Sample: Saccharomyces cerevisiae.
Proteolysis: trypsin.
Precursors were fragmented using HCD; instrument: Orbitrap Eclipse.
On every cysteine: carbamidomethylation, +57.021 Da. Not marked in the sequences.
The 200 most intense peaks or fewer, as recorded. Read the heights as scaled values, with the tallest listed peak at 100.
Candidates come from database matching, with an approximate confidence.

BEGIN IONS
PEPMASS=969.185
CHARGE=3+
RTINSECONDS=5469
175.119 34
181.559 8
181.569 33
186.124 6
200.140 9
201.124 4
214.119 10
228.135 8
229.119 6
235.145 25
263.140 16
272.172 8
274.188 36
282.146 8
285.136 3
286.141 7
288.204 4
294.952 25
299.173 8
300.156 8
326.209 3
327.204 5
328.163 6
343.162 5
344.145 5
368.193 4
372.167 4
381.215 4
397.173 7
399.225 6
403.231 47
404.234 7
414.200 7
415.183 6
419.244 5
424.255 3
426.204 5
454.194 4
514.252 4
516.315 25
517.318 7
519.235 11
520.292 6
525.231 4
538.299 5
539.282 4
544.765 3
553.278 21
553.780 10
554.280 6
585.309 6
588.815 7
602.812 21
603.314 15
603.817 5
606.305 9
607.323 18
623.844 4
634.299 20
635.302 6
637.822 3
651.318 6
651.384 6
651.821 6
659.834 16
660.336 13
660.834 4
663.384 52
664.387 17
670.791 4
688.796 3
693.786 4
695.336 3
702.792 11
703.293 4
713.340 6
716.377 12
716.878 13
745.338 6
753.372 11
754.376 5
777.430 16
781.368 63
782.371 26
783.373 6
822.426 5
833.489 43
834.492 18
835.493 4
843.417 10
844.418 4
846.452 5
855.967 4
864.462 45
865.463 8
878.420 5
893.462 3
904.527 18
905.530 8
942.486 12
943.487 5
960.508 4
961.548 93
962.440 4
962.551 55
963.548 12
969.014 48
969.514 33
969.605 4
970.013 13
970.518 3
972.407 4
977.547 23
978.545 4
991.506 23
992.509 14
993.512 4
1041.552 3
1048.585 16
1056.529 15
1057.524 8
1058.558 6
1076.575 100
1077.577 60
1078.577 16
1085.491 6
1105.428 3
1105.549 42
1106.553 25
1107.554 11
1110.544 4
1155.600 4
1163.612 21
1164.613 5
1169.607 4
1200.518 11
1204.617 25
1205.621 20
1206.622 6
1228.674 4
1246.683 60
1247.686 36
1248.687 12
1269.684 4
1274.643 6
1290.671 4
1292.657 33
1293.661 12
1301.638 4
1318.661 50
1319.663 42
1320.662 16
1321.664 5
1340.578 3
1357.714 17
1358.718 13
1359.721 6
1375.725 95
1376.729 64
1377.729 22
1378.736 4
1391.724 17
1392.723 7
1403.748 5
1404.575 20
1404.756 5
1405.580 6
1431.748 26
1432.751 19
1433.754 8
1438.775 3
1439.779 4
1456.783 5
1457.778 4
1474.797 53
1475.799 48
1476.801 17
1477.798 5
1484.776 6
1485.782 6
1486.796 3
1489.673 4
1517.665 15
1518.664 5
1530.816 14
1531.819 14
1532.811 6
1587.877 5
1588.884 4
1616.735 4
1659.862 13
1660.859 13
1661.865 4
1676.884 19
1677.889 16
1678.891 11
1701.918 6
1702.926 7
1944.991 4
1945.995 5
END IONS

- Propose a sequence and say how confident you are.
  YVYAHFPINVNIVEK(ac)DGAK(ac)FIEVR (prob. 90%)

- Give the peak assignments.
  [(175.119, "y1"), (274.188, "y2"), (403.231, "y3"), (516.315, "y4"), (663.384, "y5"), (833.489, "y6"), (904.527, "y7"), (961.548, "y8"), (1076.575, "y9"), (1246.683, "y10"), (623.844, "y10²⁺"), (1375.725, "y11"), (1474.797, "y12"), (1587.877, "y13"), (1701.918, "y14"), (263.140, "b2"), (426.204, "b3"), (634.299, "b5"), (781.368, "b6"), (878.420, "b7"), (991.506, "b8"), (1105.549, "b9"), (553.278, "b9²⁺"), (1204.617, "b10"), (602.812, "b10²⁺"), (1318.661, "b11"), (659.834, "b11²⁺"), (1431.748, "b12"), (716.377, "b12²⁺"), (1530.816, "b13"), (1659.862, "b14"), (1944.991, "b16"), (1058.558, "y9-H2O"), (1228.674, "y10-H2O"), (1357.714, "y11-H2O"), (1456.783, "y12-H2O"), (544.765, "b9-NH3²⁺"), (1301.638, "b11-NH3"), (651.318, "b11-NH3²⁺"), (235.145, "a2"), (606.305, "a5"), (753.372, "a6"), (1290.671, "a11"), (1403.748, "a12"), (186.124, "internal-NV-CO"), (200.140, "internal-IN-CO"), (201.124, "internal-VE-CO"), (214.119, "internal-NV"), (228.135, "internal-IN"), (229.119, "internal-VE"), (282.146, "internal-EK(ac)-H2O"), (285.136, "internal-HF"), (286.141, "internal-K(ac)D"), (299.173, "internal-GAK(ac)"), (300.156, "internal-EK(ac)"), (327.204, "internal-INV"), (328.163, "internal-NVN"), (343.162, "internal-K(ac)DG"), (372.167, "internal-YAH"), (381.215, "internal-VEK(ac)-H2O"), (397.173, "internal-EK(ac)D-H2O"), (399.225, "internal-VEK(ac)"), (414.200, "internal-K(ac)DGA"), (415.183, "internal-EK(ac)D"), (424.255, "internal-PINV"), (514.252, "internal-VEK(ac)D"), (519.235, "internal-YAHF"), (538.299, "internal-PINVN"), (651.384, "internal-PINVNI"), (404.234, "y3 M+1"), (517.318, "y4 M+1"), (553.780, "b9²⁺ M+1"), (554.280, "b9²⁺ M+2"), (603.314, "b10²⁺ M+1"), (603.817, "b10²⁺ M+2"), (635.302, "b5 M+1"), (651.821, "b11-NH3²⁺ M+1"), (660.336, "b11²⁺ M+1"), (660.834, "b11²⁺ M+2"), (664.387, "y5 M+1"), (716.878, "b12²⁺ M+1"), (754.376, "a6 M+1"), (782.371, "b6 M+1"), (783.373, "b6 M+2"), (834.492, "y6 M+1"), (835.493, "y6 M+2"), (905.530, "y7 M+1"), (962.551, "y8 M+1"), (963.548, "y8 M+2"), (992.509, "b8 M+1"), (993.512, "b8 M+2"), (1077.577, "y9 M+1"), (1078.577, "y9 M+2"), (1106.553, "b9 M+1"), (1107.554, "b9 M+2"), (1205.621, "b10 M+1"), (1206.622, "b10 M+2"), (1247.686, "y10 M+1"), (1248.687, "y10 M+2"), (1319.663, "b11 M+1"), (1320.662, "b11 M+2"), (1321.664, "b11 M+3"), (1358.718, "y11-H2O M+1"), (1359.721, "y11-H2O M+2"), (1376.729, "y11 M+1"), (1377.729, "y11 M+2"), (1378.736, "y11 M+3"), (1404.756, "a12 M+1"), (1432.751, "b12 M+1"), (1433.754, "b12 M+2"), (1457.778, "y12-H2O M+1"), (1475.799, "y12 M+1"), (1476.801, "y12 M+2"), (1477.798, "y12 M+3"), (1531.819, "b13 M+1"), (1532.811, "b13 M+2"), (1588.884, "y13 M+1"), (1660.859, "b14 M+1"), (1661.865, "b14 M+2"), (1702.926, "y14 M+1"), (1945.995, "b16 M+1")]

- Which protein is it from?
  Large ribosomal subunit protein uL6A (RPL9A, P05738), residues 92 to 115; it is shared, with other genes numbering 1.

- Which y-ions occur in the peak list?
  y1, y2, y3, y4, y5, y6, y7, y8, y9, y10, y11, y12, y13 and y14.

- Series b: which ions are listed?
  b2, b3, b5, b6, b7, b8, b9, b10, b11, b12, b13, b14 and b16.